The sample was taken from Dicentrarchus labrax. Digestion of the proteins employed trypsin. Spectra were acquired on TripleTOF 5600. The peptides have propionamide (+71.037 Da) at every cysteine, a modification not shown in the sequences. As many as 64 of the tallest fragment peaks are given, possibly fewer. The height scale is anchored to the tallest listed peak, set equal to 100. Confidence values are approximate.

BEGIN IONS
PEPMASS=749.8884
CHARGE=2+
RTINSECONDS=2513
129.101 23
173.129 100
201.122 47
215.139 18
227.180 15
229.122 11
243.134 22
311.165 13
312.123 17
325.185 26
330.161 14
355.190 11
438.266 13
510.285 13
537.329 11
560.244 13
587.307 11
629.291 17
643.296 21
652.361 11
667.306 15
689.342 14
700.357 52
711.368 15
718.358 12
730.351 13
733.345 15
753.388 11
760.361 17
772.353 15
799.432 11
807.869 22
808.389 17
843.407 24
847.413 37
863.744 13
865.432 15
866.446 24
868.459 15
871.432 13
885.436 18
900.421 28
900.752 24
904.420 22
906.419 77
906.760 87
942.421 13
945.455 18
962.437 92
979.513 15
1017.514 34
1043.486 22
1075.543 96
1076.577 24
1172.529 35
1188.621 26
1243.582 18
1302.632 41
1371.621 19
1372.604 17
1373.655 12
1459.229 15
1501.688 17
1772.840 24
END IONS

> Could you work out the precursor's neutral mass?
1497.762 Da, i.e. (m/z − 1.00728) × 2.

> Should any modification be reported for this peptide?
None.

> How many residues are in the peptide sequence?
A total of 13 residues.

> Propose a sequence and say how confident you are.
{"VPNLIDSAGYFFR": "99%"}

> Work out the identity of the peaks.
mz,ion
311.165,b3
652.361,b6
689.342,y5
700.357,y12 2+
847.413,y7
962.437,y8
1188.621,y10
1302.632,y11

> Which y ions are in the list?
y5, y7, y8, y10, y11 and y12.

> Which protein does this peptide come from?
Titin (A0A8P4FY84), residues 23638 to 23650.

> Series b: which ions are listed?
b3 and b6.

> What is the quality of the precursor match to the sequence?
The calculated value is m/z 749.8881, and the resulting error is +0.4 ppm.